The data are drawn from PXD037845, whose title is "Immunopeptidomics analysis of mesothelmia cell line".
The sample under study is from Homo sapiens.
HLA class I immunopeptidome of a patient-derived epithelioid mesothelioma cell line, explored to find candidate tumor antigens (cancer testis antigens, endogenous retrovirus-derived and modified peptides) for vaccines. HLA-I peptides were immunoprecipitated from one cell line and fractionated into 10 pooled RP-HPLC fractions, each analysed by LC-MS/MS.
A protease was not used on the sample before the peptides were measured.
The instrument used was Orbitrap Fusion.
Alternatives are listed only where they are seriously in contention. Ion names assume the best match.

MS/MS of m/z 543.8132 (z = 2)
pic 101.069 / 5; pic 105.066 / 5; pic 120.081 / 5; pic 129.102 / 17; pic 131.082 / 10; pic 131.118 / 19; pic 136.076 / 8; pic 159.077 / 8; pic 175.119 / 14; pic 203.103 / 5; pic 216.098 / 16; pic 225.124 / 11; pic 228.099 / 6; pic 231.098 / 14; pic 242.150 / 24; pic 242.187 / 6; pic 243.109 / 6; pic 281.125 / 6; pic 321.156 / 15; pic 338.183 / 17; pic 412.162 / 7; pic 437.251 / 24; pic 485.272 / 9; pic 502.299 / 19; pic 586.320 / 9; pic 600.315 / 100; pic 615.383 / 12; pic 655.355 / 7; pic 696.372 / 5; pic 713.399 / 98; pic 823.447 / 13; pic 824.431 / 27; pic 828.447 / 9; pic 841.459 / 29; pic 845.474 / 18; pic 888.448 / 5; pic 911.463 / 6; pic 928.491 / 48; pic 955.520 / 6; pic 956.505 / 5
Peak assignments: 225.124 = b2-NH3 | 242.150 = b2 | 485.272 = y4-NH3 | 502.299 = y4 | 615.383 = y5 | 828.447 = y7-NH3 | 845.474 = y7 | 955.520 = b8 | 956.505 = y8-NH3
Possible peptides:
#1 LQTEIKNQL | 0.99
Modifications: none | Elemental formula: C47H83N13O16 | Calculated monoisotopic mass: 1085.6081 Da | Mass error: +3.5 ppm | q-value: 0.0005 | Organism: Homo sapiens | Precursor neutral mass: 1085.612 Da | Residues the ladder does not order: L1-Q2, T3-E4, K6-Q8
Further peaks fit a co-eluting peptide: GTSQLYVYR (2+, m/z 543.78): 159.077 = b2 | 175.119 = y1 | 338.183 = y2 | 437.251 = y3 | 600.315 = y4 | 713.399 = y5 | 841.459 = y6 | 928.491 = y7